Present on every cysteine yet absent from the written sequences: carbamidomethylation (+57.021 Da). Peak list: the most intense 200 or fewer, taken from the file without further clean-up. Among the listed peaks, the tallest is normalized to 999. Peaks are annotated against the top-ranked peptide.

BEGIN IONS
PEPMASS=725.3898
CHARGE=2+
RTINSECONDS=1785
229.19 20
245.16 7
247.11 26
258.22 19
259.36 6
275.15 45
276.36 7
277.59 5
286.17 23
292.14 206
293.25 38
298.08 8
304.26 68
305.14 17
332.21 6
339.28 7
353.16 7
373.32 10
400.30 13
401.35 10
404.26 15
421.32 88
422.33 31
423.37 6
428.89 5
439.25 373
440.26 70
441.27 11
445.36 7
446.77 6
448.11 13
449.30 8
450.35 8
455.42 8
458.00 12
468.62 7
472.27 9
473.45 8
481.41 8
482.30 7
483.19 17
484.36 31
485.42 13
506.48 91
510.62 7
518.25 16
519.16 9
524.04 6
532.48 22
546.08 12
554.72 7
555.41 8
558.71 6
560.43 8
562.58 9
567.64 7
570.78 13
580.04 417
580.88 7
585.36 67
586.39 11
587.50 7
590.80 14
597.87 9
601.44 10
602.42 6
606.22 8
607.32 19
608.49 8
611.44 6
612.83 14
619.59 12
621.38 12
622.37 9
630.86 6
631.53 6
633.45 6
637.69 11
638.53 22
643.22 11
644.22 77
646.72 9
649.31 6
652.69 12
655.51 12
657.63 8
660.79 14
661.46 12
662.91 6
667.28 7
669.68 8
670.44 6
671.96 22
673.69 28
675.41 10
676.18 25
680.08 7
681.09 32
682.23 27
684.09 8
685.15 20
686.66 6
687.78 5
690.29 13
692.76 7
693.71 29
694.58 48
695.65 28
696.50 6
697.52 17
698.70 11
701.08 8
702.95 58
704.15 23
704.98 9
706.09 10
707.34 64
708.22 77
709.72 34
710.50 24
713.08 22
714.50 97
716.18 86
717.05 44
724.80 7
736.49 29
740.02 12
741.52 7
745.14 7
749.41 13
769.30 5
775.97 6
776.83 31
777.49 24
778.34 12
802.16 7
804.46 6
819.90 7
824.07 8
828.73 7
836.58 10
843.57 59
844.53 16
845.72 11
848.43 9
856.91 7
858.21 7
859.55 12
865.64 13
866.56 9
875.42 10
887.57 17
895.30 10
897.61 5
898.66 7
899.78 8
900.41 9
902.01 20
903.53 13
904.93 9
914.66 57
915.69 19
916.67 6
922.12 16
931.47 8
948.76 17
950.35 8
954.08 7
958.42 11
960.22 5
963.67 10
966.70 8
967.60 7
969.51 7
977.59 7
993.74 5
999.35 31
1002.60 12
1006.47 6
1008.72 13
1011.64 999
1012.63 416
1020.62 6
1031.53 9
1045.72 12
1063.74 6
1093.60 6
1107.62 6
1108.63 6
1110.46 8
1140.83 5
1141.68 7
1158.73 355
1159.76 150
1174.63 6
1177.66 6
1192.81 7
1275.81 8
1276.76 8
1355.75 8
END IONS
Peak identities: 484.36 y4, 585.36 y5, 714.50 y6, 843.57 y7, 914.66 y8, 1011.64 y9, 506.48 y9^2, 1158.73 y10, 580.04 y10^2, 292.14 b2, 439.25 b3, 736.49 b6, 275.15 b2-NH3, 421.32 b3-H2O, 716.18 precursor-H2O^2, 440.26 b3 isotope, 485.42 y4 isotope, 586.39 y5 isotope, 844.53 y7 isotope, 915.69 y8 isotope, 1012.63 y9 isotope, 1159.76 y10 isotope
Top hit: YKFPAEETPLVR 0.99
Theoretical neutral mass: 1448.7664 Da; Intensity explained: 61%; Backbone bonds with an ion: 7 of 11; From protein: Elongation factor TU, putative (Tb10.389.0070, Q388R1); Precursor neutral mass: 1448.765 Da

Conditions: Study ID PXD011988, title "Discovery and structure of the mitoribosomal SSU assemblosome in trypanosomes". The sample originates from Trypanosoma brucei brucei TREU927. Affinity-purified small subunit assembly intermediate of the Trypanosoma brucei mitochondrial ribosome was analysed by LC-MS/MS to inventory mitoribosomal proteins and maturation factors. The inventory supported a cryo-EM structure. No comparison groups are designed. The sample: strain: TREU927; material: affinity-purified mitoribosomal small subunit assembly intermediate. The sample was digested using trypsin. The experiment used LTQ Orbitrap Elite as its mass spectrometer. Fragments were measured at unit resolution, so match them within 0.5 m/z.